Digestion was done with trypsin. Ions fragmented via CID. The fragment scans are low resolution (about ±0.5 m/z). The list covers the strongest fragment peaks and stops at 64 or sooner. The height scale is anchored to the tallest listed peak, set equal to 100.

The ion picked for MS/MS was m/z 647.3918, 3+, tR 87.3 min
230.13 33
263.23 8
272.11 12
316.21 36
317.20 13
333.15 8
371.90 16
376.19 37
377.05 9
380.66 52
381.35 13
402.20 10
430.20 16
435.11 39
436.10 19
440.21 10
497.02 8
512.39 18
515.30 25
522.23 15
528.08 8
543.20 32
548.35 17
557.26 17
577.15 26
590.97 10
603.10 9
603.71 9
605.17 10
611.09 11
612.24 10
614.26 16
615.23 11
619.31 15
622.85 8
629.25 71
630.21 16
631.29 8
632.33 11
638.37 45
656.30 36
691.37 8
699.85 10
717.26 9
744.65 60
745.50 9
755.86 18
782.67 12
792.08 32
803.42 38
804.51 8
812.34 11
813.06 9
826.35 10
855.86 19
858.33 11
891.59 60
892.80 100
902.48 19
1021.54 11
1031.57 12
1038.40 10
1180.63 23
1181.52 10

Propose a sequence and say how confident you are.
(+229.16)-SLLIFVYDEVRK(+229.16), 99%

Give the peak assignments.
| m/z | ion |
|---|---|
| 376.19 | y1 |
| 316.21 | y3 2+ |
| 380.66 | y4 2+ |
| 1038.40 | y6 |
| 699.85 | y9 2+ |
| 755.86 | y10 2+ |
| 812.34 | y11 2+ |
| 430.20 | b2 |
| 543.20 | b3 |
| 656.30 | b4 |
| 803.42 | b5 |
| 902.48 | b6 |
| 1180.63 | b8 |
| 590.97 | b8 2+ |
| 691.37 | y9-NH3 2+ |
| 638.37 | b4-H2O |
| 402.20 | a2 |
| 515.30 | a3 or y2-NH3 |
| 377.05 | y1 isotope |
| 804.51 | b5 isotope |
| 1181.52 | b8 isotope |

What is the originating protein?
Sodium/potassium-transporting ATPase subunit alpha-1 (ATP1A1, P05023), residues 995 to 1006.